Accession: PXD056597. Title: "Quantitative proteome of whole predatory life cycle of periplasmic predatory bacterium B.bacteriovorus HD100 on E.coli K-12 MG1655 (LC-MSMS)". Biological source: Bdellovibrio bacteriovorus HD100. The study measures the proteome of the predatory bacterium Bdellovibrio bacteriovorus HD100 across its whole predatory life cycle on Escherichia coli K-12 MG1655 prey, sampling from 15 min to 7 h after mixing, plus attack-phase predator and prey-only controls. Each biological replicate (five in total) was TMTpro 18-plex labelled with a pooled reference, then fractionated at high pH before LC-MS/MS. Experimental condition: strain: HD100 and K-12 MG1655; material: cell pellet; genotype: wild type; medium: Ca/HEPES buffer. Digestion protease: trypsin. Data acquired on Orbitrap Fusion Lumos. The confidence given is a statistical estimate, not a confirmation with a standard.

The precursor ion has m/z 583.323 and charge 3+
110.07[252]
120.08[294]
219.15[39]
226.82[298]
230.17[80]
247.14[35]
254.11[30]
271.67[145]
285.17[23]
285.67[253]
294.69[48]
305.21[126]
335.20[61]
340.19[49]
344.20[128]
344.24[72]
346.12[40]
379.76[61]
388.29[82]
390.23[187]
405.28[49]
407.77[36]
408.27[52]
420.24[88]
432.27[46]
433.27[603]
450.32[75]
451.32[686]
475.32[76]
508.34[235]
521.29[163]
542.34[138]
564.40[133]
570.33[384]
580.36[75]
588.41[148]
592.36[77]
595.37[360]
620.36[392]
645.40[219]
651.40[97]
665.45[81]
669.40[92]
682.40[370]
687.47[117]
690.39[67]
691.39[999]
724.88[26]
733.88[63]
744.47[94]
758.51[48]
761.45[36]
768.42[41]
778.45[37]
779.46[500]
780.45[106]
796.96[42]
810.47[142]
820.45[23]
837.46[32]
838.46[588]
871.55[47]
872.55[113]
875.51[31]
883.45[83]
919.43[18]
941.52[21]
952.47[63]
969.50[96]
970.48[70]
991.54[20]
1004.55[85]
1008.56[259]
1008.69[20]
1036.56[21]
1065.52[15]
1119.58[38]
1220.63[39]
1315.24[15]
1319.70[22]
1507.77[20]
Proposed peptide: (tmtpro)-DTVAFMPSSGK(tmtpro)
Estimated probability: 0.99
Modifications: a TMTpro tag on the N-terminus and a TMTpro tag on K11; Elemental formula: C65[13C]14H128N14[15N]4O23S; Calculated monoisotopic mass: 1746.9472 Da; Share of listed intensity explained: 49%; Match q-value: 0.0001; Organism: Bdellovibrio bacteriovorus
Peaks accounted for:
- 451.32: y1
- 508.34: y2
- 595.37: y3
- 682.40: y4
- 779.46: y5
- 390.23: y5++
- 420.24: b1
- 521.29: b2
- 620.36: b3
- 691.39: b4
- 838.46: b5
- 969.50: b6
- 761.45: y5-H2O
- 820.45: b5-H2O
- 592.36: a3
- 810.47: a5
- 120.08: Imm-F
- 305.21: whole tag
Probably mixed in: (tmtpro)-QHVPVFVTDEMVGHK(tmtpro), 4+, precursor 583.57. Ions: b2 570.33, y3 645.40, b3 669.40, y4 744.47, y5 875.51, y6 1004.55, y7 1119.58, y8 1220.63, y9 1319.70